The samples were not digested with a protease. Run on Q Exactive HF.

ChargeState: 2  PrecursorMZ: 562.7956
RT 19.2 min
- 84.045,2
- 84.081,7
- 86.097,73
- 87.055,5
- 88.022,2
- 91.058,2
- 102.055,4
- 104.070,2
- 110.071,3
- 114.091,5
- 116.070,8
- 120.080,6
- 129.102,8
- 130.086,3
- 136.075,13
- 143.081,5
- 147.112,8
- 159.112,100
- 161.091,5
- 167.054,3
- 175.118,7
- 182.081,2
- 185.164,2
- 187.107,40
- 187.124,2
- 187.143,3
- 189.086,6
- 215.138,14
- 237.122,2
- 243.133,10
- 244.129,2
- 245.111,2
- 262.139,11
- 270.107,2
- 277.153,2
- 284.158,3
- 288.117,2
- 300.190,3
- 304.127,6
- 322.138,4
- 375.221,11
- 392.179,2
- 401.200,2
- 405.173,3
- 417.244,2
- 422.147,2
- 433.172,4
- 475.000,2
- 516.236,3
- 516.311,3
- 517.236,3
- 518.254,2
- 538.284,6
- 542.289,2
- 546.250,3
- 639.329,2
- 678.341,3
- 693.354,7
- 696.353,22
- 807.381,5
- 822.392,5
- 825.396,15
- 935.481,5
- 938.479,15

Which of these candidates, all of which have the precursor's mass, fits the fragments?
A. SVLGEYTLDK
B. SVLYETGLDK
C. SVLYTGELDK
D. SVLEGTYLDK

Best fit: D
Matches (b and y ions) = 8 for A, 8 for B, 7 for C and 10 for D.

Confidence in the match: 0.99
Assignments: 84.05 = E-H2O immonium | 84.08 = K-NH3 immonium | 86.10 = L/I immonium | 102.06 = E immonium | 129.10 = y1-H2O | 130.09 = y1-NH3 | 136.08 = Y immonium | 147.11 = y1 | 159.11 = a2 | 187.11 = b2 | 215.14 = internal LE-CO | 243.13 = internal LE | 244.13 = y2-H2O | 245.11 = y2-NH3 | 262.14 = y2 | 270.11 = internal EGT-H2O | 277.15 = internal YL | 288.12 = internal EGT | 300.19 = b3 | 304.13 = internal GTY-H2O | 322.14 = internal GTY | 375.22 = y3 | 392.18 = internal YLD | 401.20 = internal LEGT | 538.28 = y4 | 639.33 = y5 | 678.34 = y6-H2O | 696.35 = y6 | 807.38 = y7-H2O | 825.40 = y7 | 938.48 = y8